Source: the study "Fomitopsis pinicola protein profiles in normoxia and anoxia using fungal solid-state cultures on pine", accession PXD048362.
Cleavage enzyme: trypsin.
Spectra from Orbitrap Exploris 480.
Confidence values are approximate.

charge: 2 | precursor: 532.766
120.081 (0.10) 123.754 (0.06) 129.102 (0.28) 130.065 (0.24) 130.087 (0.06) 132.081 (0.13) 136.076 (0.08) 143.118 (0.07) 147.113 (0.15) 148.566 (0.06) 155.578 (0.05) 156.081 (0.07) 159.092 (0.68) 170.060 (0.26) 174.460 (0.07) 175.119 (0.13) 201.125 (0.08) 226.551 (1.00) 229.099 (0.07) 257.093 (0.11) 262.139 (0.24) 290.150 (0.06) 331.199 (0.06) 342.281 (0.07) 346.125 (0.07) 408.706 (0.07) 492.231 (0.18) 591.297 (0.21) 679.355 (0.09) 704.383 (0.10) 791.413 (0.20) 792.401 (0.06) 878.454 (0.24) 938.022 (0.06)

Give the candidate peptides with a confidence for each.
WSSIVTEDK
Reliability: 0.99

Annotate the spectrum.
129.102 = y1-H2O, 130.087 = y1-NH3, 147.113 = y1, 159.092 = imm(W), 262.139 = y2, 346.125 = int(TED), 492.231 = y4, 591.297 = y5, 704.383 = y6, 791.413 = y7, 878.454 = y8